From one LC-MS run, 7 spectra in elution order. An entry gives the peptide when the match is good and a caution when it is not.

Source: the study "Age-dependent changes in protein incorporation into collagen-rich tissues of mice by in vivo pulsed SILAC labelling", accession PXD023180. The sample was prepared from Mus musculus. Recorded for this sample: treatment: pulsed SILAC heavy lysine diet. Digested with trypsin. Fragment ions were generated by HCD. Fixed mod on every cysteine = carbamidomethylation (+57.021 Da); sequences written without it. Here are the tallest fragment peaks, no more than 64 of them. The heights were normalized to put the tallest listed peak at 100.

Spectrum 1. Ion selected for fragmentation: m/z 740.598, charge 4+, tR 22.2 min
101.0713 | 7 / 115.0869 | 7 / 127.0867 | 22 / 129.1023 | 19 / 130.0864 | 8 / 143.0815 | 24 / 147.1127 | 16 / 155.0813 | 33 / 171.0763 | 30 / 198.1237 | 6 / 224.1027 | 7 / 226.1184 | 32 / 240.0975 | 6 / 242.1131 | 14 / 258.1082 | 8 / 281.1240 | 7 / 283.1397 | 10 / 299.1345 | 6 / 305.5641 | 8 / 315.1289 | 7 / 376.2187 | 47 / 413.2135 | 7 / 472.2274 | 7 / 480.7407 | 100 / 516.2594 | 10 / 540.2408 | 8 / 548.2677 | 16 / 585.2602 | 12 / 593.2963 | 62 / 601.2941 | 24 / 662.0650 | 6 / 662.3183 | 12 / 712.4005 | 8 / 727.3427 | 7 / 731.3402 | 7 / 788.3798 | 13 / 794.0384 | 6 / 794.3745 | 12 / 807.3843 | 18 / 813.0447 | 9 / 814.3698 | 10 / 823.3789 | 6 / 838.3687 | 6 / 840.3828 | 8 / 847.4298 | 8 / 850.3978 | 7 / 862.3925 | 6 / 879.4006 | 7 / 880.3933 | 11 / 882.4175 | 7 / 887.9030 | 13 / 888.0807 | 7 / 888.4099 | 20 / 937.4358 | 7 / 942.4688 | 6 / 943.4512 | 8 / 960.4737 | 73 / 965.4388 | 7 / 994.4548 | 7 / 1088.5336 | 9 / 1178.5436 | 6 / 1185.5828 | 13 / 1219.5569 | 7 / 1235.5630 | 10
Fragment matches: 147.1127: y1 +K, 376.2187: y4 +TGA, 548.2677: y6 +GD, 847.4298: y9 +GNK, 960.4737: y10 +P(ox), 480.7407: y10(2+), 516.2594: y11(2+) +A, 1088.5336: y12 +G, 1185.5828: y13 +P, 593.2963: y13(2+), 788.3798: y26(3+), 807.3843: y27(3+) +G, 155.0813: b2 +GP, 242.1131: b3 +S, 299.1345: b4 +G, 540.2408: b6 +P(ox)Q, 838.3687: b10, 823.3789: b19(2+), 887.9030: b20(2+) +E, 129.1023: y1-18, 130.0864: y1-17, 942.4688: y10-18, 943.4512: y10-17, 472.2274: y10-17(2+), 224.1027: b3-18, 281.1240: b4-18, 814.3698: b19-18(2+), 127.0867: a2, 143.0815: int GP(ox)-28, 171.0763: int GP(ox), 226.1184: int PGA, 240.0975: int SGP(ox)-18, 258.1082: int SGP(ox), 283.1397: int QGP, 413.2135: int P(ox)GNK, 585.2602: int P(ox)GNKGD, 101.0713: imm(Q), 888.4099: b20(2+) isotope
Proposed peptide: GPSGP(ox)QGPSGPP(ox)GPKGNSGEPGAP(ox)GNKGDTGAK, 0.25 or GP(ox)SGPQGPSGPP(ox)GPKGNSGEPGAP(ox)GNKGDTGAK, 0.05 or something else, 0.70

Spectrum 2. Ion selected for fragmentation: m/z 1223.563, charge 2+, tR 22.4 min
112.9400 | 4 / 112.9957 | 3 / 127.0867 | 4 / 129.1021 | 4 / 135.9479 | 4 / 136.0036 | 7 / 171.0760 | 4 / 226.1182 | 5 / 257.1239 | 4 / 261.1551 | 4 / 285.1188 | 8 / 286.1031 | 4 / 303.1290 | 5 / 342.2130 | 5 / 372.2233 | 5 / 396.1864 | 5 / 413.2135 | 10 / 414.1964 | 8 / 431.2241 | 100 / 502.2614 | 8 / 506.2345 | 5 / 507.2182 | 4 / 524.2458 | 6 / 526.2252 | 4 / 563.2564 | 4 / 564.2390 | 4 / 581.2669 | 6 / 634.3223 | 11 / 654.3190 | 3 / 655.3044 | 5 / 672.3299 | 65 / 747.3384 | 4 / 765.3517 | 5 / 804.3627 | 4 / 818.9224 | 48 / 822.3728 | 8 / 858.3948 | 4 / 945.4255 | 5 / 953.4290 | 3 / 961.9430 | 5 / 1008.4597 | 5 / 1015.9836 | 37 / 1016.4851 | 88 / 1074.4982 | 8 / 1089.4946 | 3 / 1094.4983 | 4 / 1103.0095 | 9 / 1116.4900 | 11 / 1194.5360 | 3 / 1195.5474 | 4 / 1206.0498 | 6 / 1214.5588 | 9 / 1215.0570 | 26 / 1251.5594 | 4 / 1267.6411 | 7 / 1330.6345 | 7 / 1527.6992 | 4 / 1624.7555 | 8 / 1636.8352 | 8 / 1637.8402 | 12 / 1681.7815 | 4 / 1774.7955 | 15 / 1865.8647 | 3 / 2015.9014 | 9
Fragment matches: 261.1551: y2 +NK, 431.2241: y4 +P(ox)G, 502.2614: y5 +A, 672.3299: y7 +P(ox)G, 858.3948: y9 +GE, 945.4255: y10 +S, 1116.4900: y12 +GN, 1527.6992: y16, 1624.7555: y17 +P, 1681.7815: y18 +G, 1865.8647: y20 +PS, 961.9430: y21(2+) +G, 1074.4982: y23(2+) +PQ, 1103.0095: y24(2+) +G, 396.1864: b5, 524.2458: b6 +Q, 581.2669: b7 +G, 765.3517: b9 +PS, 822.3728: b10 +G, 1089.4946: b13 +PP(ox)G, 1330.6345: b15 +P(ox)K, 1774.7955: b20, 2015.9014: b23 +P(ox)GA, 1008.4597: b23(2+), 129.1021: y1-18, 413.2135: y4-18, 414.1964: y4-17, 655.3044: y7-17, 953.4290: y21-17(2+), 1094.4983: y24-17(2+), 506.2345: b6-18, 507.2182: b6-17, 563.2564: b7-18, 564.2390: b7-17, 747.3384: b9-18, 804.3627: b10-18, 127.0867: a2, 1214.5588: precursor-18(2+), 1215.0570: precursor-17(2+), 171.0760: int P(ox)G, 226.1182: int PQ, 285.1188: int P(ox)GN, 526.2252: int P(ox)GAP(ox)GN
Proposed peptide: GPSGPQGPSGPP(ox)GP(ox)KGNSGEP(ox)GAP(ox)GNK, 0.70 or something else, 0.30

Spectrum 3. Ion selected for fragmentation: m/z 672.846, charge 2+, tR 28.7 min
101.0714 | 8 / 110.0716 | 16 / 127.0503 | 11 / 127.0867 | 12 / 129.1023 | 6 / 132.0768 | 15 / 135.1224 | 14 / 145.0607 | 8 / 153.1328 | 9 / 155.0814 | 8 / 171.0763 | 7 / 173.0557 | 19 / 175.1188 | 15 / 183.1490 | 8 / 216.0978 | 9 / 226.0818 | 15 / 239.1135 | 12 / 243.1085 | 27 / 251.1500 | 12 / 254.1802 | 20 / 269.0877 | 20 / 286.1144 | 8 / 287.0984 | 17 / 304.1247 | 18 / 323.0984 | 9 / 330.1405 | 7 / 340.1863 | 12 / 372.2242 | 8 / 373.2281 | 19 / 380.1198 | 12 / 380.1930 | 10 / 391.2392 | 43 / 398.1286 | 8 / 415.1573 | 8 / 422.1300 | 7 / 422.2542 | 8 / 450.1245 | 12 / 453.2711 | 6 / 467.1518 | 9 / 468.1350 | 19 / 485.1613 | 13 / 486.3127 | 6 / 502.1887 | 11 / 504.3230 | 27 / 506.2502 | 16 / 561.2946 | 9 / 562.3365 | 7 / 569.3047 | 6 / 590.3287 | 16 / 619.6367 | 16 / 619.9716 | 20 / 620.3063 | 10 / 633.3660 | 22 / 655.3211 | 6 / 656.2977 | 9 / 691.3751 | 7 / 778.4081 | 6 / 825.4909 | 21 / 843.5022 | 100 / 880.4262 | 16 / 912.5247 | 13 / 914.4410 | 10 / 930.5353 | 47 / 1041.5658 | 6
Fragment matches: 153.1328: y1 +K(+6), 254.1802: y2 +T, 391.2392: y3 +H, 504.3230: y4 +L, 633.3660: y5 +E, 843.5022: y7 +PI, 422.2542: y7(2+), 930.5353: y8 +S, 173.0557: b2 +GD, 287.0984: b3 +N, 415.1573: b4 +Q, 502.1887: b5 +S, 135.1224: y1-18, 373.2281: y3-18, 486.3127: y4-18, 825.4909: y7-18, 912.5247: y8-18, 1041.5658: y9-17, 269.0877: b3-18, 398.1286: b4-17, 485.1613: b5-17, 145.0607: a2, 216.0978: int QS, 239.1135: int HT, 243.1085: int NQ, 251.1500: int LH, 330.1405: int NQS, 340.1863: int PIE, 380.1930: int ELH, 453.2711: int PIEL, 590.3287: int PIELH, 691.3751: int PIELHT, 101.0714: imm(Q), 110.0716: imm(H)
Proposed peptide: GDNQSPIELHTK(+6), 0.99
Organism: Mus musculus; Stretches of unproven order: G1-D2, P6-I7

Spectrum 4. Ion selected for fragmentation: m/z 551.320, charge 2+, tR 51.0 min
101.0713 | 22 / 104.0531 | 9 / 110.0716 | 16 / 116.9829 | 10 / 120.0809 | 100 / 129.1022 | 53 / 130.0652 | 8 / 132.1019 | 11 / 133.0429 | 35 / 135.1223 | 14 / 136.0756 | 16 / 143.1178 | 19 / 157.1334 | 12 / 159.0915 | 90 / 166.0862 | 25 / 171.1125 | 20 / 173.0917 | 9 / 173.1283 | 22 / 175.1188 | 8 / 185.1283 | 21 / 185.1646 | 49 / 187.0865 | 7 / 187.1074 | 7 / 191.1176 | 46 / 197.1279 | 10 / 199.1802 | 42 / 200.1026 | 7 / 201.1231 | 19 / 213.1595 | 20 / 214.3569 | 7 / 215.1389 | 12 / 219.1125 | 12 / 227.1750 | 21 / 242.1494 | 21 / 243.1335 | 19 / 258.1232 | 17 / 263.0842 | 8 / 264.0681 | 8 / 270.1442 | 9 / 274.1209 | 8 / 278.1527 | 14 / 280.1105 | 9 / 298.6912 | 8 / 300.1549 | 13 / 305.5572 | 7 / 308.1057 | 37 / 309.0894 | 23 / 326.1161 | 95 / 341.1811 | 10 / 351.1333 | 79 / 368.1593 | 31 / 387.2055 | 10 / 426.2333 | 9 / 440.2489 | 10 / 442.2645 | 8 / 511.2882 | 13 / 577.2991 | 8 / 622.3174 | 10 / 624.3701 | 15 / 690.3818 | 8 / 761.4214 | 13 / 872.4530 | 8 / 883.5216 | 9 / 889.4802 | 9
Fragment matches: 278.1527: y2 +KM, 577.2991: y5 +EGL, 690.3818: y6 +L, 761.4214: y7 +A, 889.4802: y8 +Q, 213.1595: b2 +VL, 872.4530: y8-17, 185.1646: a2, 101.0713: imm(Q), 104.0531: imm(M)
Proposed peptide: VLQALEGLKM, 0.85 or something else, 0.15
Organism: Mus musculus; Stretches of unproven order: V1-L2, E6-L8, K9-M10

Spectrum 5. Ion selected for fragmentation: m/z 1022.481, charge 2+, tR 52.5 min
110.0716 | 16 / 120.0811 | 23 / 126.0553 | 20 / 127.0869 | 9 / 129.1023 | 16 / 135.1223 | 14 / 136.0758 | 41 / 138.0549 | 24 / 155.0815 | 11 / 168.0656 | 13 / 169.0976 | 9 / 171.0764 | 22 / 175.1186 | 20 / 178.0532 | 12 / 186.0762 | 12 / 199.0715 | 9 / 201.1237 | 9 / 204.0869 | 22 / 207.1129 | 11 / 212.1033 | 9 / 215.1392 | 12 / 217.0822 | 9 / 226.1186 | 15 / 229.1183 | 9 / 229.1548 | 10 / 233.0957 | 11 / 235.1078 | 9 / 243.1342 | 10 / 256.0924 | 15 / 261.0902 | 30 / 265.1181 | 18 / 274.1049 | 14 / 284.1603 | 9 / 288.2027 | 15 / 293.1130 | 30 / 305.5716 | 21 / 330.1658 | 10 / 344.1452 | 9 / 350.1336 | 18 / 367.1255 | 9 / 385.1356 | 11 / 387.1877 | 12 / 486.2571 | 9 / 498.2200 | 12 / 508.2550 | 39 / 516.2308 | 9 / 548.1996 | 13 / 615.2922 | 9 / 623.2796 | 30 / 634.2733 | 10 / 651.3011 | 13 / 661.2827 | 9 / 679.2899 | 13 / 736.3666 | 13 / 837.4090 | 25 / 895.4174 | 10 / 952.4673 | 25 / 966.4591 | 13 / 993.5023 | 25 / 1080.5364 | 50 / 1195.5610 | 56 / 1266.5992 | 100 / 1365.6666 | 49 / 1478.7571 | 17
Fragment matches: 175.1186: y1 +R, 508.2550: y4 +TTM, 623.2796: y5 +D, 736.3666: y6 +I, 837.4090: y7 +T, 993.5023: y9 +GV, 1080.5364: y10 +S, 1195.5610: y11 +D, 1266.5992: y12 +A, 1365.6666: y13 +V, 1478.7571: y14 +L, 293.1130: b2 +YE, 350.1336: b3 +G, 679.2899: b6 +SEL, 548.1996: b5-18, 661.2827: b6-18, 265.1181: a2, 651.3011: a6, 199.0715: int SE-18, 201.1237: int VT, 215.1392: int TI, 217.0822: int SE, 229.1183: int ID, 233.0957: int TM, 243.1342: int EL, 256.0924: int EGS-18, 274.1049: int EGS, 330.1658: int SEL, 387.1877: int GSEL, 136.0758: imm(Y)
Proposed peptide: YEGSELVADSGVTIDTTMR, 0.99
Organism: Mus musculus; Stretches of unproven order: Y1-E2, S4-E5, G11-V12, T16-M18

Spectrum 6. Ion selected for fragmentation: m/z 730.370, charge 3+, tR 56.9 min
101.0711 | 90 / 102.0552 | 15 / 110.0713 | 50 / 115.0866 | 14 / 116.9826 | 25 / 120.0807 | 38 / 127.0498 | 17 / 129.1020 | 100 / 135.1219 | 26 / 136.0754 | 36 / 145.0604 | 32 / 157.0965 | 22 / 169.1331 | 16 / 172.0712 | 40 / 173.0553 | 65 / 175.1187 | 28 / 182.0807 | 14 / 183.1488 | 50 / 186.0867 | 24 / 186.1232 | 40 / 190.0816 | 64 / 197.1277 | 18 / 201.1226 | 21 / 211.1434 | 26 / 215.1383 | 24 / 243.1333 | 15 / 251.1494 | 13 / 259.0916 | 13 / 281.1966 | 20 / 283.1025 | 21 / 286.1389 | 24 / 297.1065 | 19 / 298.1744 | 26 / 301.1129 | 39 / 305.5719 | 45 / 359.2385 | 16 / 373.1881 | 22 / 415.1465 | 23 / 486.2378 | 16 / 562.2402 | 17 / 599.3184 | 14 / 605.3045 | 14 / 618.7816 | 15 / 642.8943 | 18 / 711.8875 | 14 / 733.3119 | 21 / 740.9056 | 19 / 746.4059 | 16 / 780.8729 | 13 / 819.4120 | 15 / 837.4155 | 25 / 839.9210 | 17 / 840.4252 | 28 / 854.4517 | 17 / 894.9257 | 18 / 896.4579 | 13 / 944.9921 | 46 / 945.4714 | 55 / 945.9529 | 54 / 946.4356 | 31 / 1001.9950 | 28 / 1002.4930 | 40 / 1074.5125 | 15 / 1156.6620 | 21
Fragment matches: 182.0807: y1 +Y, 297.1065: y2 +D, 733.3119: y6, 945.4714: y8 +IV, 1074.5125: y9 +E, 839.9210: y15(2+), 896.4579: y16(2+) +L, 944.9921: y17(2+) +P, 173.0553: b2 +DG, 301.1129: b3 +Q, 1002.4930: b10, 283.1025: b3-18, 145.0604: a2, 286.1389: int GLD, 298.1744: int PLS, 101.0711: imm(Q), 102.0552: imm(E), 110.0713: imm(H), 136.0754: imm(Y), 840.4252: y15(2+) isotope
Proposed peptide: DGQPLSLGPHIEIVHEGLDY, 0.99
Organism: Mus musculus; Stretches of unproven order: D1-G2, S6-H10, I13-V14, H15-L18

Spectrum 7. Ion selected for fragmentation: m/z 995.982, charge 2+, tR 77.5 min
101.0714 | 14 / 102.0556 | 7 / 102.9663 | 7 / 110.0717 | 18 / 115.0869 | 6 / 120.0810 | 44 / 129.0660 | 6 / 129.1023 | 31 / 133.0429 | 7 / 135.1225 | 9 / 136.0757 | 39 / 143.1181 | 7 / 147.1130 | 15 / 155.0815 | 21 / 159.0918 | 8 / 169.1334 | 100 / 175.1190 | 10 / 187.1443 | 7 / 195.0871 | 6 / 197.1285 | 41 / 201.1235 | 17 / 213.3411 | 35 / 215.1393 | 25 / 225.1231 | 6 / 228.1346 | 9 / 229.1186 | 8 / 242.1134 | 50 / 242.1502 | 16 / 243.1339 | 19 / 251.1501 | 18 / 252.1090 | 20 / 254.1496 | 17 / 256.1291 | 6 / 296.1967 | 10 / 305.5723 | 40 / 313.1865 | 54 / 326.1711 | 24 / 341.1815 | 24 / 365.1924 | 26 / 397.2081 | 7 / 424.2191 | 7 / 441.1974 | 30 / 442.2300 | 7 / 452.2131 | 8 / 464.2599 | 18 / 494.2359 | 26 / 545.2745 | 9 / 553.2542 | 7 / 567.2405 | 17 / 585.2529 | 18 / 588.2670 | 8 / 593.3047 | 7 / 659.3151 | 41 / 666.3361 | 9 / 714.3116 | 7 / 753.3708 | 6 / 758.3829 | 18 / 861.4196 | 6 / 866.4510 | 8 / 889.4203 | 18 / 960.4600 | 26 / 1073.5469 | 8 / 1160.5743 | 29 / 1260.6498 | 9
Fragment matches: 545.2745: y4, 659.3151: y6 +GG, 758.3829: y7 +V, 889.4203: y8 +M, 960.4600: y9 +A, 1073.5469: y10 +L, 1160.5743: y11 +S, 242.1134: b3 +SGP, 341.1815: b4 +V, 585.2529: b6 +ED, 452.2131: b5-18, 567.2405: b6-18, 714.3116: b7-18, 313.1865: a4, 252.1090: int GGH, 254.1496: int GPV, 326.1711: int PVE, 365.1924: int GGHL, 441.1974: int PVED, 588.2670: int PVEDF, 102.0556: imm(E), 110.0717: imm(H), 120.0810: imm(F)
Proposed peptide: SGPVEDFVSLAMVGGHLEF, 0.99
Organism: Mus musculus; Stretches of unproven order: S1-P3, E5-D6, F7-V8, H16-F19